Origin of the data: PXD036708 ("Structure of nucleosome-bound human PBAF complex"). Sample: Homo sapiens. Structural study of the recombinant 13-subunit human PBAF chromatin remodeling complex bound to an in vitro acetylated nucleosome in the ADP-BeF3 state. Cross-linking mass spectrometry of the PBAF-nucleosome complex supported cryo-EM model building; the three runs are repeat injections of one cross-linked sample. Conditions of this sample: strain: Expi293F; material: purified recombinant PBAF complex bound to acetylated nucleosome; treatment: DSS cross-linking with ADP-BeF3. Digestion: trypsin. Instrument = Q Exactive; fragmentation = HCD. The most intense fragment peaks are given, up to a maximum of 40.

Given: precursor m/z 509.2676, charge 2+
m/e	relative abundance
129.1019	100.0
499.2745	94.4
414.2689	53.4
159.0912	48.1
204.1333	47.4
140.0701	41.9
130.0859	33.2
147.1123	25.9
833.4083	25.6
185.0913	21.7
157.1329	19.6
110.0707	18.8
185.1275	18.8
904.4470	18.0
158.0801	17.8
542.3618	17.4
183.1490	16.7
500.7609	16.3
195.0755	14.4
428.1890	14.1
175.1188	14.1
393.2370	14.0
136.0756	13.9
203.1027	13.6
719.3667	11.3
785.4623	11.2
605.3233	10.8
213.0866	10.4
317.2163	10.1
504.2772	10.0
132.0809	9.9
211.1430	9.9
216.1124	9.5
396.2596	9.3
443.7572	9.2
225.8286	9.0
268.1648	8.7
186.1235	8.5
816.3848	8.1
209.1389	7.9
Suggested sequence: IANNTTVER
P(correct): 0.99
Competing matches: none
Modifications: none
Molecular formula: C41H72N14O16
Calculated mass: 1016.5251 Da
Matched intensity: 17%
Bonds covered: 6 of 8
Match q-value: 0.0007
Ions assigned:
- 157.1329: a2
- 175.1188: y1
- 185.1275: b2
- 500.7609: precursor-NH3²⁺
- 504.2772: y4
- 605.3233: y5
- 719.3667: y6
- 816.3848: y7-NH3
- 833.4083: y7
- 904.4470: y8